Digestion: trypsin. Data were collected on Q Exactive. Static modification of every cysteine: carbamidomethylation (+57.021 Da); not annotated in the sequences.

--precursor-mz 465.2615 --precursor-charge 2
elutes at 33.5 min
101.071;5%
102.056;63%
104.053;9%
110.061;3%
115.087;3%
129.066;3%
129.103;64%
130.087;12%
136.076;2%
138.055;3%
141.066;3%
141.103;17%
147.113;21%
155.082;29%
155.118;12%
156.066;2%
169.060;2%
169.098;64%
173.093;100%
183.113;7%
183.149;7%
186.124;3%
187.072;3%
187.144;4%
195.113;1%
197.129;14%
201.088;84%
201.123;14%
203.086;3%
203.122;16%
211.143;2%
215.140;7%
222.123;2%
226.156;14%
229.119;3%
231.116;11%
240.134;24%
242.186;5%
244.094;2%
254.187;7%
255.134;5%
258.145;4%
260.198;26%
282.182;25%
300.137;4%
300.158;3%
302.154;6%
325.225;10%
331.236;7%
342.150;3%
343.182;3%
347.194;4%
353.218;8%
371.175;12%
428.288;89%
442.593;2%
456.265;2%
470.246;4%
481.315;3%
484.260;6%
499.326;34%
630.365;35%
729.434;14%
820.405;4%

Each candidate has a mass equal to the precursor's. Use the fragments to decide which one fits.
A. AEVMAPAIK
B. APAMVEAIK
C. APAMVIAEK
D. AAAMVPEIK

Select A (AEVMAPAIK).

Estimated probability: 0.99
Peaks accounted for:
* 173.09 = a2
* 428.29 = y4
* 201.09 = b2
* 129.10 = y1-H2O
* 169.10 = AP internal
* 102.06 = imm(E)
* 630.37 = y6
* 499.33 = y5
* 260.20 = y2
* 282.18 = PAI internal
* 240.13 = APA internal
* 147.11 = y1
* 141.10 = AP-CO internal
* 203.12 = VM-CO internal
* 729.43 = y7
* 201.12 = EV-CO internal
* 371.18 = MAPA internal
* 130.09 = y1-NH3
* 231.12 = VM internal
* 104.05 = imm(M)
* 353.22 = APAI internal
* 331.24 = y3
* 302.15 = VMA internal
* 242.19 = y2-H2O
* 300.14 = MAP internal
* 229.12 = EV internal
* 203.09 = MA internal
* 300.16 = b3